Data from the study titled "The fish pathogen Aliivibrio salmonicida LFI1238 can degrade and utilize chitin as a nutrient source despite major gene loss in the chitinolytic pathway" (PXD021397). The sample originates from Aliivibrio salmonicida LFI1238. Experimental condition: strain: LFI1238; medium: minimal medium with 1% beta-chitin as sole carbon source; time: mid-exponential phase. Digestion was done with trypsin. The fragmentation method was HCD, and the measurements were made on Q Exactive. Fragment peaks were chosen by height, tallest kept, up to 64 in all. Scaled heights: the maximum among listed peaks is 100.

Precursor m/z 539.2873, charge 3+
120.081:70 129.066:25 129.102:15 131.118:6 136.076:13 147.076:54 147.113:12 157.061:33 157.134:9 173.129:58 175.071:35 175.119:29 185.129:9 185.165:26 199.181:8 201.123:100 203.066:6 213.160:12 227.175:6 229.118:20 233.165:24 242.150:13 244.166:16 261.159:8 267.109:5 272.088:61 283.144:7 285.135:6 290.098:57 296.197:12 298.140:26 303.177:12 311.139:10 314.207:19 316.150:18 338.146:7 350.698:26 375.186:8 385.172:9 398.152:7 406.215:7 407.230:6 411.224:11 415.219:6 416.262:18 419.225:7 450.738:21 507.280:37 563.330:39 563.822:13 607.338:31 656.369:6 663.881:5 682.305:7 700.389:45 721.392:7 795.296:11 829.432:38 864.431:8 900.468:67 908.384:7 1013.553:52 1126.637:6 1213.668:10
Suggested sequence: SSDISILAEHFLQR
Match probability: 99%
Modified residues: none | Elemental formula: C71H114N20O23 | Monoisotopic mass: 1614.8366 Da | Precursor mass error: +2.2 ppm | Bonds covered: 12 of 13 | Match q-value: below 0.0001 | Neutral mass: 1614.840 Da | Order not fixed by the main ion series: none
Fragment annotation: 120.081 = imm. F, 147.076 = a(2), 157.061 = b(2)-H2O, 157.134 = internal LA-CO, 173.129 = internal IS-CO, 175.071 = b(2), 175.119 = y(1), 185.129 = internal LA, 199.181 = internal IL-CO, 201.123 = internal IS, 203.066 = internal SD, 227.175 = internal IL, 229.118 = internal DI, 233.165 = internal FL-CO, 242.150 = internal LQ, 261.159 = internal FL, 267.109 = internal EH, 272.088 = b(3)-H2O, 285.135 = internal HF, 290.098 = b(3), 296.197 = internal ISI-H2O, 298.140 = internal SDI-H2O, 303.177 = y(2), 314.207 = internal ISI, 316.150 = internal SDI, 338.146 = internal AEH, 350.698 = y(5) 2+, 385.172 = b(4)-H2O, 406.215 = y(6)-H2O 2+, 415.219 = y(6) 2+, 416.262 = y(3), 450.738 = y(7) 2+, 507.280 = y(8) 2+, 563.330 = y(4), 563.822 = y(9) 2+, 607.338 = y(10) 2+, 663.881 = y(11) 2+, 700.389 = y(5), 721.392 = y(12) 2+, 829.432 = y(6), 900.468 = y(7), 1013.553 = y(8), 1126.637 = y(9), 1213.668 = y(10)